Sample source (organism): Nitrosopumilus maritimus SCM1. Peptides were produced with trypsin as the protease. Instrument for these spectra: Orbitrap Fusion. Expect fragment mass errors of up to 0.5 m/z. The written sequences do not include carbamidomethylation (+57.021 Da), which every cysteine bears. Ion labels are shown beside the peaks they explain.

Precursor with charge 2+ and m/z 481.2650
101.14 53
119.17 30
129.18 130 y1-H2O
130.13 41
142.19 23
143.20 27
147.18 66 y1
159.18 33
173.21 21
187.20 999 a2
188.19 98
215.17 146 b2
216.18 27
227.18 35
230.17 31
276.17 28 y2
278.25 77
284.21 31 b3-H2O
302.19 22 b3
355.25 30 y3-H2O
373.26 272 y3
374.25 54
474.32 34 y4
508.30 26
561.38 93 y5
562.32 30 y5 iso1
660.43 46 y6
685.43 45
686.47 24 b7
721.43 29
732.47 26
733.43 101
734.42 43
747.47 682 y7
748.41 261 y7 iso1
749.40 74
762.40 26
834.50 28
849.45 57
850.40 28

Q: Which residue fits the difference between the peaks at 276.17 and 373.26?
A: Gap of 97.09 observed, consistent with residue mass 97.05 for proline (P).

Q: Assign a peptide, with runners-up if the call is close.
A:
- TISVSTPEK (99%)

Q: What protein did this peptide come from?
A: LTD domain-containing protein (Nmar_0616, A9A383), residues 966 to 974.

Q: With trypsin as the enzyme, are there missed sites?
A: It has none.